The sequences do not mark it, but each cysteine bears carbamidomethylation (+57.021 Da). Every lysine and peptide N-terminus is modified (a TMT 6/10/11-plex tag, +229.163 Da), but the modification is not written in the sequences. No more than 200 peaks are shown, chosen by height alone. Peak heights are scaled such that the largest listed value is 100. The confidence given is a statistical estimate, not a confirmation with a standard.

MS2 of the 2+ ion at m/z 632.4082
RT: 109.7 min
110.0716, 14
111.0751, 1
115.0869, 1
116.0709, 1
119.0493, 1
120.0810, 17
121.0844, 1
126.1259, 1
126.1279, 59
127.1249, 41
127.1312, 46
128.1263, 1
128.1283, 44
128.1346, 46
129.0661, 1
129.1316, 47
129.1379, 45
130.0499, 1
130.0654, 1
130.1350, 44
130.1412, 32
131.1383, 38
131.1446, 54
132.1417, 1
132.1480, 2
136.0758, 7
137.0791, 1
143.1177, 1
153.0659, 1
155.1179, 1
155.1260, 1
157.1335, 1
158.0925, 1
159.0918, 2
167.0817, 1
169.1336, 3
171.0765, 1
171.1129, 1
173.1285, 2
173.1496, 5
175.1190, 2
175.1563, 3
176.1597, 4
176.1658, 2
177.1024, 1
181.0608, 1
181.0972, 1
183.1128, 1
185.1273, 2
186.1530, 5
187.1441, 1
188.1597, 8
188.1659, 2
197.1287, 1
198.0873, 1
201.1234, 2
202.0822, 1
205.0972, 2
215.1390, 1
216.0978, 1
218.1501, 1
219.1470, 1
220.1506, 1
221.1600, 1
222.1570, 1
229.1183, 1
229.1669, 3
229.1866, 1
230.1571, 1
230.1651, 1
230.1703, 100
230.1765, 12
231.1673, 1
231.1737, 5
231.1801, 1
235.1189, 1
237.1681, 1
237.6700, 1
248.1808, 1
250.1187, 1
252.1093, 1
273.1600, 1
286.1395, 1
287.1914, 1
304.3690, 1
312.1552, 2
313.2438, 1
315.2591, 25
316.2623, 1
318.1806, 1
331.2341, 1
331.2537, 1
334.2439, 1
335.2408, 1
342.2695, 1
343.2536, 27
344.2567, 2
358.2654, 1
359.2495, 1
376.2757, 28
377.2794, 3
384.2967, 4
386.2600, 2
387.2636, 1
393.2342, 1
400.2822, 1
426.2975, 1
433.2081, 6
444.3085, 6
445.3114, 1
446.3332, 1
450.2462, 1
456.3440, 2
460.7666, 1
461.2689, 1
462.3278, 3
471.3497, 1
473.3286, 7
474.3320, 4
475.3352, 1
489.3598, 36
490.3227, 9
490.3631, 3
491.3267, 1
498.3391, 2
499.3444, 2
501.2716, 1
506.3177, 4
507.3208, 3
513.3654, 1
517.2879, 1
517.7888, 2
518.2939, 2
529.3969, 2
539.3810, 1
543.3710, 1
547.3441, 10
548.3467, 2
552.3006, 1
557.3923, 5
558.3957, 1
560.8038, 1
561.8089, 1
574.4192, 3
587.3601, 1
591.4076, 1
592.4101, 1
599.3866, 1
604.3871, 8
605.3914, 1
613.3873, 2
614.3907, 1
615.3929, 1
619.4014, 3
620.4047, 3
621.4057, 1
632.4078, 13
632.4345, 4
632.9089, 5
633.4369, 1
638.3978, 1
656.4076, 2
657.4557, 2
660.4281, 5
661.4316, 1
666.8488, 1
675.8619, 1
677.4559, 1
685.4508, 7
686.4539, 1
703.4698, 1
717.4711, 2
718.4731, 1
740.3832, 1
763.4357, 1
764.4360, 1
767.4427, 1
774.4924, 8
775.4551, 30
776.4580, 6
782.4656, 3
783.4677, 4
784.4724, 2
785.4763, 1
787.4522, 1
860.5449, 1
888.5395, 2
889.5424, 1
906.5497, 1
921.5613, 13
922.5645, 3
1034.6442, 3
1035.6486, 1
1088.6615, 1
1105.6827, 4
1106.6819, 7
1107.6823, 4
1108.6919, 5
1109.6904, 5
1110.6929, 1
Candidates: {"IFGLDIK": 0.90, "IFGLDLK": 0.05}
Leucine and isoleucine cannot be told apart here.
Mods: only the fixed ones | Calculated monoisotopic mass: 1262.8004 Da | Precursor error: +1.1 ppm | Explained intensity: 77% | Backbone bonds with an ion: 6 of 6 | Precursor neutral mass: 1262.802 Da | Order taken from the database: none
Fragment annotation (top candidate): tag ion at 230.1703 | reporter ion at 126.1279 | reporter ion at 131.1446 | reporter ion at 129.1316 | reporter ion at 128.1346 | reporter ion at 127.1312 | reporter ion at 129.1379 | reporter ion at 128.1283 | reporter ion at 130.1350 | reporter ion at 127.1249 | reporter ion at 131.1383 | y2 at 489.3598 | reporter ion at 130.1412 | b5 at 775.4551 | y1 at 376.2757 | b1 at 343.2536 | a1 at 315.2591 | immonium F at 120.0810 | y6 at 921.5613 | precursor²⁺ at 632.4078 | b3 at 547.3441 | b2 at 490.3227 | y3 at 604.3871 | y5 at 774.4924 | internal FGLD at 433.2081 | b5 M+1 at 776.4580 | b4 at 660.4281 | precursor²⁺ M+1 at 632.9089 | tag ion M+1 at 231.1737 | a4 at 632.4345 | y1 M+1 at 377.2794 | y2 M+1 at 490.3631 | a2 at 462.3278 | y6 M+1 at 922.5645 | b6 at 888.5395 | y4 at 717.4711 | internal FG at 205.0972 | reporter ion M+1 at 132.1480 | internal LD-CO at 201.1234 | b1 M+1 at 344.2567 | b3 M+1 at 548.3467 | internal GLD at 286.1395 | immonium F M+1 at 121.0844 | a1 M+1 at 316.2623 | internal GL at 171.1129 | internal FGL at 318.1806 | b2 M+1 at 491.3267 | y1-H2O at 358.2654 | y1-NH3 at 359.2495 | internal LD at 229.1183 | y3 M+1 at 605.3914 | y3-NH3 at 587.3601 | internal FG-CO at 177.1024 | reporter ion M+1 at 132.1417 | reporter ion at 126.1259 | a4 M+1 at 633.4369 | b4 M+1 at 661.4316 | a6 at 860.5449 | y2-H2O at 471.3497 | b6 M+1 at 889.5424 | reporter ion at 128.1263 | y4 M+1 at 718.4731 | internal GL-CO at 143.1177

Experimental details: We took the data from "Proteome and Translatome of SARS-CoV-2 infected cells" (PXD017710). The sample under study is from Homo sapiens. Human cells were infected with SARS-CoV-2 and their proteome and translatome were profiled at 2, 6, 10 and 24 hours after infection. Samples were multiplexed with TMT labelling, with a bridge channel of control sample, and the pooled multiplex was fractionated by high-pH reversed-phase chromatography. Sample details: run type: fraction series; material: cells; fraction: 7. Protein digestion was performed with trypsin. Mass spectrometer: Q Exactive HF. Fragmentation method: HCD.